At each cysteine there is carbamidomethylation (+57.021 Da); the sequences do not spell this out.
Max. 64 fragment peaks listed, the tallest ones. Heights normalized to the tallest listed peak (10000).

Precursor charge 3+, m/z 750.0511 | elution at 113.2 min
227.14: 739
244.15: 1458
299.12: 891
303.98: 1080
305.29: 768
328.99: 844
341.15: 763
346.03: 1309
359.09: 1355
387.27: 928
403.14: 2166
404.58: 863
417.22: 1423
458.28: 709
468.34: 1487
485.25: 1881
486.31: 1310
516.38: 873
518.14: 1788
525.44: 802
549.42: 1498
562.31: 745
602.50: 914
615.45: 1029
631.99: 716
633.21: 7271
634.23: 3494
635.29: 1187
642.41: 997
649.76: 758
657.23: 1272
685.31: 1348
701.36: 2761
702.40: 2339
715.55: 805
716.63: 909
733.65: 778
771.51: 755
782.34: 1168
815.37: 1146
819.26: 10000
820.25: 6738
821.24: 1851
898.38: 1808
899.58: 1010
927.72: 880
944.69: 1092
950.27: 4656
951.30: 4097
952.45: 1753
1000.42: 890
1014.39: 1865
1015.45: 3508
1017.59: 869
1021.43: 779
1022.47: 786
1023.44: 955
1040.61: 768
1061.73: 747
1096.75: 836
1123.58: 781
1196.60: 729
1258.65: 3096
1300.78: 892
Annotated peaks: {"y3": 346.03, "y4": 417.22, "y5": 518.14, "y6": 633.21, "y7": 819.26, "y8": 950.27, "y9": 1021.43, "b3": 299.12, "b6": 657.23, "b8": 898.38, "b12(2+)": 649.76, "b13(2+)": 715.55, "b6(2+) or y3-17": 328.99, "y6 M+1": 634.23, "y7 M+1": 820.25, "b8 M+1": 899.58}
Peptide matches:
  GIKTEQLQLDTAMWDTAQAK, firm, 99%
Chemical formula: C97H158N26O33S; From protein: D-galactose/methyl-galactoside binding periplasmic protein MglB (mglB, P0AEE5); Species: Escherichia coli; Observed mass: 2247.131 Da; Order not fixed by the main ion series: G1-K3, T4-Q6, L7-Q8, L9-T11, Q18-K20

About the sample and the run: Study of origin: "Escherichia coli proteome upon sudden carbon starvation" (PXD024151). Sample source (organism): Escherichia coli. Sample details: material: cells. The enzyme used for digestion was trypsin. Spectra were recorded on LTQ Orbitrap Elite using CID fragmentation. Fragment m/z values are accurate only to about 0.5.